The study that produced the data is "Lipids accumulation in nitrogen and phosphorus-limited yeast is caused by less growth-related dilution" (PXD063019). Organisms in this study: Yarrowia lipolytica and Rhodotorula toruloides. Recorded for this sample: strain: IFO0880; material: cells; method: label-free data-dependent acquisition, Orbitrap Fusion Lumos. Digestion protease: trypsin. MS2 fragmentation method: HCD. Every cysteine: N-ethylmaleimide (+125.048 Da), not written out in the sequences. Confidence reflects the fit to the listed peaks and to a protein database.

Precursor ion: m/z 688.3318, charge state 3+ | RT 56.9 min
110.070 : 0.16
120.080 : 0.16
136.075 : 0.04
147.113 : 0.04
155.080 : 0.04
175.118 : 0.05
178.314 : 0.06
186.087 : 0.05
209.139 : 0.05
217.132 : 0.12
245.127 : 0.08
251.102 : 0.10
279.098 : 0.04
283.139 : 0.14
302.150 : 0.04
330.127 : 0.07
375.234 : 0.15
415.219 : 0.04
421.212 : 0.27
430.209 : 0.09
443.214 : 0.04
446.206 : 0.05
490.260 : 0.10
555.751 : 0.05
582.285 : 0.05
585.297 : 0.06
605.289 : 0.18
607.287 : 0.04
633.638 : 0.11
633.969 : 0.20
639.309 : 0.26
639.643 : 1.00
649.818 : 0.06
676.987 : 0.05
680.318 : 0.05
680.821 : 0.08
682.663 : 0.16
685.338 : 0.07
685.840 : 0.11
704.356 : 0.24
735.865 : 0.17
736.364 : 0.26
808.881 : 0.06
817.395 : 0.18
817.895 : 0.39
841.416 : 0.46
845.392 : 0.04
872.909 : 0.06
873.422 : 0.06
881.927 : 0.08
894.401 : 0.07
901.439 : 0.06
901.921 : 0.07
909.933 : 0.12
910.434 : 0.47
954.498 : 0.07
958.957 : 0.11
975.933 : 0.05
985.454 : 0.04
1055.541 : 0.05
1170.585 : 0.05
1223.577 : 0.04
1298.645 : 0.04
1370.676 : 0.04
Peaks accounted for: 110.070 = imm. H, 120.080 = imm. F, 136.075 = imm. Y, 155.080 = PG internal, 175.118 = y1, 186.087 = GQ internal, 217.132 = a2, 245.127 = b2, 283.139 = PGQ internal, 302.150 = b3, 330.127 = VDD internal, 375.234 = y3, 421.212 = y7²⁺, 430.209 = b4, 443.214 = VDDL internal, 446.206 = PGQY internal, 490.260 = y4, 585.297 = y10²⁺, 605.289 = y5, 639.309 = y17³⁺, 649.818 = y11²⁺, 680.318 = b12²⁺, 682.663 = precursor-NH3³⁺, 685.338 = y12²⁺, 685.840 = y12²⁺ iso1, 704.356 = y6, 735.865 = y13²⁺, 736.364 = y13²⁺ iso1, 808.881 = y14-NH3²⁺, 817.395 = y14²⁺, 841.416 = y7, 872.909 = y15-NH3²⁺, 894.401 = b8, 909.933 = y16²⁺, 954.498 = y8, 1055.541 = y9, 1298.645 = y11
Rank 1: FPGQYTAENTIHVDDLSR
Reliability: firm, 99%
PTMs: none; Formula: C90H135N25O31; Precursor mass error: -1.0 ppm; Matched intensity: 56%; Cleavages seen: 16 of 17; Measured neutral mass: 2061.974 Da